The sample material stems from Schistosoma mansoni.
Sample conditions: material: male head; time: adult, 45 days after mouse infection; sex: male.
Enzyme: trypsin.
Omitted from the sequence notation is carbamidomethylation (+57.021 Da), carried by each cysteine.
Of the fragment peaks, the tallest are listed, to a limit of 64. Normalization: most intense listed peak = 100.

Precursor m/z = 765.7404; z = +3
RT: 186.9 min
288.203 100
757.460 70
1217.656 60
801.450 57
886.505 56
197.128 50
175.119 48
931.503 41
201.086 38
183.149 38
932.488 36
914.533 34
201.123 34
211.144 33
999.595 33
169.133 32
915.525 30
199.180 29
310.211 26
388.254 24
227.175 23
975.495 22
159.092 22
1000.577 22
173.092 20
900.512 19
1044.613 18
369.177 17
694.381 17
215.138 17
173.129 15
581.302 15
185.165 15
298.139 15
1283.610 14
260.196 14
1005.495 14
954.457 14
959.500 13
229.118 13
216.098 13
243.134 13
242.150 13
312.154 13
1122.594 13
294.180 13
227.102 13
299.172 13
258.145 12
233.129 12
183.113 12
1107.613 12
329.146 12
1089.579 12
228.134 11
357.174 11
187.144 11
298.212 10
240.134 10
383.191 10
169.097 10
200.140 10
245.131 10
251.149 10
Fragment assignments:
227.10 b2-NH3
260.20 y2
388.25 y4
581.30 b5
694.38 b6
801.45 y8
914.53 y9
954.46 b8
Interpretation: DKSHLIMEVDNVLGQLDGALK, 90%
Modifications: none | Molecular formula: C99H167N27O33S | Calculated mass: 2294.1940 Da | Mass error: +2.3 ppm | Explained intensity: 13% | Bond coverage: 7 of 20 | Neutral mass: 2294.199 Da | Residues whose order the peaks leave open: D1-L5, M7-E8, V9-V12, G14-D17, G18-A19, L20-K21